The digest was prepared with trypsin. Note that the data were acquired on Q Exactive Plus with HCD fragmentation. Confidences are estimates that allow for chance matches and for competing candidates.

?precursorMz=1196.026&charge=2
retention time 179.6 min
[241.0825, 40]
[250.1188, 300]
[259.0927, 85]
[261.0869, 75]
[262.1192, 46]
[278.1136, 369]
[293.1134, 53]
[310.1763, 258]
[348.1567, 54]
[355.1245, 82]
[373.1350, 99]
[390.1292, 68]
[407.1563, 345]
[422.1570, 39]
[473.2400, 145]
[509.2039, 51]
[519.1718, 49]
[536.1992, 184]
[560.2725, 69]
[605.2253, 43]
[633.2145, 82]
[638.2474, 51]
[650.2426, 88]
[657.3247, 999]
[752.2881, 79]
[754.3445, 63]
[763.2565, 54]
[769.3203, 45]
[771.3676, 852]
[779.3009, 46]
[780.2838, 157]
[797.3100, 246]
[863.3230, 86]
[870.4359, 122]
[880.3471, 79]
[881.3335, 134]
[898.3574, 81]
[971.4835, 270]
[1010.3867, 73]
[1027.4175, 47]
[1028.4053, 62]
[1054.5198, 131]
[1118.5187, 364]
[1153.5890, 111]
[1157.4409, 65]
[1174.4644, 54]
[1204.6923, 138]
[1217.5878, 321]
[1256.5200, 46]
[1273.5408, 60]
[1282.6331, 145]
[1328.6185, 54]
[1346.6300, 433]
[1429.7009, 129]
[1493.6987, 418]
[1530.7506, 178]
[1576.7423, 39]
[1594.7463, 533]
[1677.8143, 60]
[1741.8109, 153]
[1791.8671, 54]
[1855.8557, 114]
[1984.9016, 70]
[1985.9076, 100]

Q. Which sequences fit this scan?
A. NYEENFTFEVM(+15.99)TVNPSYYK [confident]

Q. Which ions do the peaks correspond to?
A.
241.0825,internal-EE-H2O
250.1188,a2
259.0927,internal-EE
261.0869,b2-NH3
262.1192,internal-NF
278.1136,b2
293.1134,internal-YE
310.1763,y2
348.1567,internal-VM(+15.99)T
355.1245,internal-EEN-H2O
373.1350,internal-EEN
390.1292,b3-NH3
407.1563,b3
422.1570,internal-YEE
473.2400,y3
519.1718,b4-NH3
536.1992,b4
560.2725,y4
633.2145,b5-NH3
650.2426,b5
657.3247,y5
754.3445,y6-NH3
769.3203,a6
771.3676,y6
779.3009,b6-H2O
780.2838,b6-NH3
797.3100,b6
870.4359,y7
880.3471,b7-H2O
881.3335,b7-NH3
898.3574,b7
971.4835,y8
1027.4175,b8-H2O
1028.4053,b8-NH3
1054.5198,y9-CH4SO
1118.5187,y9
1153.5890,y10-CH4SO
1157.4409,b9-NH3
1174.4644,b9
1217.5878,y10
1256.5200,b10-NH3
1273.5408,b10
1282.6331,y11-CH4SO
1328.6185,y11-H2O
1346.6300,y11
1429.7009,y12-CH4SO
1493.6987,y12
1530.7506,y13-CH4SO
1576.7423,y13-H2O
1594.7463,y13
1677.8143,y14-CH4SO
1741.8109,y14
1791.8671,y15-CH4SO
1855.8557,y15
1984.9016,y16
1985.9076,y16 M+1

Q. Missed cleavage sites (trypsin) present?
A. None present.